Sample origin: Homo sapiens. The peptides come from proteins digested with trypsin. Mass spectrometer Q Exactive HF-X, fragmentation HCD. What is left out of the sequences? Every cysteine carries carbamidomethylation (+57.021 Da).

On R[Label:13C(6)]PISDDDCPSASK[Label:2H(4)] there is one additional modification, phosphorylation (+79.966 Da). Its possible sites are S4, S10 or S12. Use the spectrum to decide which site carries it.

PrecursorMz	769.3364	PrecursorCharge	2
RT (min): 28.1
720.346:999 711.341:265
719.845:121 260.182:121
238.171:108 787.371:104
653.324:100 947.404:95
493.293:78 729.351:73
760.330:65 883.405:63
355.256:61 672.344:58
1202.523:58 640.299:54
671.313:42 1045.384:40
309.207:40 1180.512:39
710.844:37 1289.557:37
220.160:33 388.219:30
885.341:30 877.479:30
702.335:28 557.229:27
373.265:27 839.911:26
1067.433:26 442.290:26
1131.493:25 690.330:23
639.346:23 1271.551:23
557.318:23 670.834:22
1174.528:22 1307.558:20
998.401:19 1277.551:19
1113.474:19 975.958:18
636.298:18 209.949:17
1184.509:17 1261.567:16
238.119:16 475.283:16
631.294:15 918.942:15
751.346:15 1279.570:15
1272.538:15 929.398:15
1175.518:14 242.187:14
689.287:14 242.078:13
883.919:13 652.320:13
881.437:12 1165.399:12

The site is S4: R[Label:13C(6)]PIS[Phospho]DDDCPSASK[Label:2H(4)]. On the basis of y5 at 493.293, y6 at 653.324 and b8 at 1045.384, the site that fits is S4, not S10. Placement on S4 fits y2 at 238.171, y5 at 493.293 and y6 at 653.324; placement on S12 does not.

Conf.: 99%
Interpreted peaks: y2-H2O (220.160), y2 (238.171), b2 (260.182), y3 (309.207), b3-H2O (355.256), b3 (373.265), b4-H3PO4 (442.290), y5-H2O (475.283), y5 (493.293), b5-H3PO4 (557.318), y6-NH3 (636.298), y6 (653.324), b6-H3PO4 (672.344), precursor-H3PO4++ (720.346), precursor-H2O++ (760.330), b7-H3PO4 (787.371), b7 (885.341), b8-H3PO4 (947.404), y9 (998.401), b8 (1045.384), y10-H3PO4 (1067.433), b10-H3PO4 (1131.493), y10 (1165.399), y11-H3PO4 (1180.512), b11-H3PO4 (1202.523), y12-H3PO4 (1277.551), b12-H3PO4 (1289.557)